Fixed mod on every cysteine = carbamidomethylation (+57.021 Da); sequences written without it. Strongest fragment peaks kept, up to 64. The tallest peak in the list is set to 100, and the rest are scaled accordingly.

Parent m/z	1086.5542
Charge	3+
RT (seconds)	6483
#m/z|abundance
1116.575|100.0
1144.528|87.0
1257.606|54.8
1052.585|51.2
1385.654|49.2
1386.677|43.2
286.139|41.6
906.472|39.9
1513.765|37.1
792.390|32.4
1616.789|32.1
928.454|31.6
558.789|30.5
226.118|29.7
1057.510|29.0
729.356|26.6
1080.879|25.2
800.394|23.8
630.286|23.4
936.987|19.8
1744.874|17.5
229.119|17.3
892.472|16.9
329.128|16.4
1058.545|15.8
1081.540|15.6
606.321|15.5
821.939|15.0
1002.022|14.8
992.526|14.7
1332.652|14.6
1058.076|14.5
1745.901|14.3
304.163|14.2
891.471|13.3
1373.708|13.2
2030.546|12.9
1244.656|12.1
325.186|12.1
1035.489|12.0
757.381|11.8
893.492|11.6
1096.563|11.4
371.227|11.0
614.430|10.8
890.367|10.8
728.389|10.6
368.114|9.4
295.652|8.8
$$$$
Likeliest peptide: DLGLSYTRPLQENEKKQLSEQAVYYER
Confidence: firm, 99%
Not ruled out: none close
Modified residues: none
Error: +1.3 ppm
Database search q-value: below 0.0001
Source protein: Uncharacterized protein (LtaPh_2005600, A0A640KEI6)
Position in protein: 340-366
Protein's organism: Leishmania tarentolae
Neutral mass: 3256.641 Da
Fragment assignments:
* 1144.528 = y9
* 1257.606 = y10
* 1385.654 = y11
* 1386.677 = y22^2+
* 286.139 = b3
* 906.472 = b8
* 1513.765 = y12
* 1616.789 = b14
* 928.454 = y7
* 1057.510 = y8
* 729.356 = y5
* 1080.879 = precursor-17^3+
* 800.394 = y6
* 630.286 = y4
* 936.987 = b16^2+
* 1744.874 = b15
* 229.119 = b2
* 992.526 = b17-17^2+
* 304.163 = y2
* 1373.708 = b12
* 1244.656 = b11
* 757.381 = y12^2+
* 371.227 = int. LGLS

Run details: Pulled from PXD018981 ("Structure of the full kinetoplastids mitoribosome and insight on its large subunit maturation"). The study's record names Leishmania tarentolae and Trypanosoma cruzi cruzi. The proteins underwent trypsin digestion. The instrument was Q Exactive.